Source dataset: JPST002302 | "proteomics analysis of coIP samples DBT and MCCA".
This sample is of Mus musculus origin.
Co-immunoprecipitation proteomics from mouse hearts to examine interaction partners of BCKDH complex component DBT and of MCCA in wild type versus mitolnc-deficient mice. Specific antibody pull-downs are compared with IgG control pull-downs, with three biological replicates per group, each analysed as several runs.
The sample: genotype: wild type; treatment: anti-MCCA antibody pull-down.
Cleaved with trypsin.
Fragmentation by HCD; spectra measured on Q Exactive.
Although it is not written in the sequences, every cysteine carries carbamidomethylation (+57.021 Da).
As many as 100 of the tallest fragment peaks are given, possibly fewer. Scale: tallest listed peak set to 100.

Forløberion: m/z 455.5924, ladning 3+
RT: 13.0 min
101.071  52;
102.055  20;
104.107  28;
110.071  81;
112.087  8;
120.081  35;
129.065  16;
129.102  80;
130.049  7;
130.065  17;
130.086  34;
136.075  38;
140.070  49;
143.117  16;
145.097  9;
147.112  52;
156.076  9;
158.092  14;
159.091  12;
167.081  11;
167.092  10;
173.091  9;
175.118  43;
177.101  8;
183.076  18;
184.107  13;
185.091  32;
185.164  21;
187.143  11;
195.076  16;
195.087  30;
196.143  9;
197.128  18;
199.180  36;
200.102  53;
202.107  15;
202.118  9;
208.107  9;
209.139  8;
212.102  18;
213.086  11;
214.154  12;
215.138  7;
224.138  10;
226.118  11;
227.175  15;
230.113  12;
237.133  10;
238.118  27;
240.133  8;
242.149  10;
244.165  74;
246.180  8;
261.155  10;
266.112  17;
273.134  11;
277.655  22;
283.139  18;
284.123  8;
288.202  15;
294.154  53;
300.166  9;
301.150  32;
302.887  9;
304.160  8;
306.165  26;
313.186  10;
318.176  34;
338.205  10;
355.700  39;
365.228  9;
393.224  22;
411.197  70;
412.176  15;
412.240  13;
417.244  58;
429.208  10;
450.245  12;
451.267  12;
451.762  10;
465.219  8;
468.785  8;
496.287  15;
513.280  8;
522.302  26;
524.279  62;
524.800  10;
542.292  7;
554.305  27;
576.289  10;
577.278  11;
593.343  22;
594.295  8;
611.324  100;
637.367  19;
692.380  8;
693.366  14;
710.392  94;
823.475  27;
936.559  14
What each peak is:
147.112: y1 +K
261.155: y2 +N
318.176: y3 +G
417.244: y4 +V
554.305: y5 +H
277.655: y5^2
611.324: y6 +G
306.165: y6^2
710.392: y7 +V
355.700: y7^2
823.475: y8 +I
412.240: y8^2
936.559: y9 +L
468.785: y9^2
230.113: b2 +QT
301.150: b3 +A
429.208: b4 +Q
542.292: b5 +L
129.102: y1-18
130.086: y1-17
300.166: y3-18
594.295: y6-17
693.366: y7-17
212.102: b2-18
213.086: b2-17
283.139: b3-18
284.123: b3-17
411.197: b4-18
524.279: b5-18
637.367: b6-18
101.071: a1
202.118: a2
145.097: internal-TA-28
167.092: internal-GH-28
173.091: internal-TA
195.087: internal-GH
199.180: internal-LI-28
200.102: internal-AQ
209.139: internal-HV-28
214.154: internal-QL-28
227.175: internal-LI
237.133: internal-HV
242.149: internal-QL
294.154: internal-VGH
313.186: internal-AQL
393.224: internal-VGHV
110.071: imm. H
Interpretation: QTAQLIVGHVGNK - 99%
Elemental formula: C59H101N19O18 | Intensity explained: 61% | Bond coverage: 11 of 12 | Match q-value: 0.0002 | Protein match: Constitutive coactivator of PPAR-gamma-like protein 2 (Fam120c, Q8C3F2) | Species: Mus musculus